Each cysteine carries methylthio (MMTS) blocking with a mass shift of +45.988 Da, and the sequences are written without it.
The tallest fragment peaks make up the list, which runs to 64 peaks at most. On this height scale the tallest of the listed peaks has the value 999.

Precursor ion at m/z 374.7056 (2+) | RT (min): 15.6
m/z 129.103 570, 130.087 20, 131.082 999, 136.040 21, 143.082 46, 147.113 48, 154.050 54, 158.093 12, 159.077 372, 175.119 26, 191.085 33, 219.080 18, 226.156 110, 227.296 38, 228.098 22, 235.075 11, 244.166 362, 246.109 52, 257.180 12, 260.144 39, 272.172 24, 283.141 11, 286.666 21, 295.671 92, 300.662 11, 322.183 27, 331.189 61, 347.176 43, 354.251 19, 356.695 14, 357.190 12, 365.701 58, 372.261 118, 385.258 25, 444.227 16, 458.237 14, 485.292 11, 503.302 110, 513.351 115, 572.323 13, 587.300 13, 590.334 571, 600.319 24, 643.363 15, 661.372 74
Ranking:
  SASMKPK	confident, 99%
Modified residues: none; Chemical formula: C31H57N9O10S; Theoretical neutral mass: 747.3949 Da; Matched intensity: 89%; Measured neutral mass: 747.397 Da; Peptide ends: one end was not made by the enzyme; Order taken from the database: none
Peaks accounted for:
m/z 129.103 570 y1-H2O, 130.087 20 y1-NH3, 131.082 999 a2, 136.040 21 ?, 143.082 46 ?, 147.113 48 y1, 154.050 54 ?, 158.093 12 ?, 159.077 372 b2, 175.119 26 ?, 191.085 33 SM-CO internal, 219.080 18 SM internal, 226.156 110 y2-H2O, 227.296 38 ?, 228.098 22 b3-H2O, 235.075 11 ?, 244.166 362 y2, 246.109 52 b3, 257.180 12 ?, 260.144 39 MK internal, 272.172 24 ?, 283.141 11 ?, 286.666 21 y5-H2O²⁺, 295.671 92 y5²⁺, 300.662 11 ?, 322.183 27 y6-H2O²⁺, 331.189 61 y6²⁺, 347.176 43 SMK internal, 354.251 19 y3-H2O, 356.695 14 ?, 357.190 12 ?, 365.701 58 precursor-H2O²⁺, 372.261 118 y3, 385.258 25 ?, 444.227 16 SMKP internal, 458.237 14 ?, 485.292 11 y4-H2O, 503.302 110 y4, 513.351 115 ?, 572.323 13 y5-H2O, 587.300 13 ?, 590.334 571 y5, 600.319 24 ?, 643.363 15 y6-H2O, 661.372 74 y6

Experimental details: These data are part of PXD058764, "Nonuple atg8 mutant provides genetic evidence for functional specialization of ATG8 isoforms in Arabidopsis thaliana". In terms of species, the sample is from Arabidopsis thaliana. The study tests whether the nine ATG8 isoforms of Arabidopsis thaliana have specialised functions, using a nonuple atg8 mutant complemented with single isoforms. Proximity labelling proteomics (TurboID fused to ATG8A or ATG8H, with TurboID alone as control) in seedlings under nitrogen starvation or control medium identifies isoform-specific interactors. Conditions of this sample: strain: Col-0; material: seedlings, 7-day-old; extract: streptavidin pull-down of biotinylated proteins, on-bead trypsin digest. The proteins were cleaved with trypsin. These are HCD spectra acquired on Orbitrap Exploris 480.